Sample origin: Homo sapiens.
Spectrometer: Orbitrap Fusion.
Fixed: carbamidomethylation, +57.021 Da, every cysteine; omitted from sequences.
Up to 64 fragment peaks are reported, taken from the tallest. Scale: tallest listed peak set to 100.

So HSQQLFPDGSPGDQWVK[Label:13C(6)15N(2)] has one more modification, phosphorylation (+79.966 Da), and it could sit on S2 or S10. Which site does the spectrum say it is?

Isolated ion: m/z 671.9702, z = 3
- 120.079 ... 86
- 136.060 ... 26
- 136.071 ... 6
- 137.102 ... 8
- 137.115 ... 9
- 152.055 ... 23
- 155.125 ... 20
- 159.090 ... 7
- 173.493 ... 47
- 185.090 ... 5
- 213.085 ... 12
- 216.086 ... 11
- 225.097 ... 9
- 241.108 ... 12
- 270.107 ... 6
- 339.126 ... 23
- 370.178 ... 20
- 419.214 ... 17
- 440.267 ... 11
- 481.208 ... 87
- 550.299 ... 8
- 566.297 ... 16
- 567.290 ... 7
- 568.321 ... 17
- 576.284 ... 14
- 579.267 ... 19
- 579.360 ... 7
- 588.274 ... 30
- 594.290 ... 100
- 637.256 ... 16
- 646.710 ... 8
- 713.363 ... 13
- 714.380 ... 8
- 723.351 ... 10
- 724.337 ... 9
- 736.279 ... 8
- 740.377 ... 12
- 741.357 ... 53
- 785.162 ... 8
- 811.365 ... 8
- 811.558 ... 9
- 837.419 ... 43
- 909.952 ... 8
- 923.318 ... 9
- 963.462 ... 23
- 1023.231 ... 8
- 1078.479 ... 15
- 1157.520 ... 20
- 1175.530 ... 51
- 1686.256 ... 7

The site is S10: HSQQLFPDGS[Phospho]PGDQWVK[Label:13C(6)15N(2)]. Looking at b4 at 481.208, b5 at 594.290 and b6 at 741.357, the match is with S10, not with S2.

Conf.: 99%
Marked peaks: 594.290 -> b5 | 481.208 -> b4 | 120.079 -> immonium F | 741.357 -> b6 | 1175.530 -> y11-H3PO4 | 837.419 -> y7 | 588.274 -> y11-H3PO4^2 | 963.462 -> y9-H3PO4 | 155.125 -> y1 | 568.321 -> y4 | 419.214 -> y7^2 | 637.256 -> y11^2 | 566.297 -> a5 | 1078.479 -> y10-H3PO4 | 576.284 -> b5-H2O | 713.363 -> a6 | 213.085 -> internal-PD | 241.108 -> b4^2 | 740.377 -> y6 | 440.267 -> y3 | 723.351 -> b6-H2O | 724.337 -> b6-NH3 | 225.097 -> b2 | 137.115 -> y1-H2O | 159.090 -> immonium W | 270.107 -> internal-PDG | 185.090 -> internal-PD-CO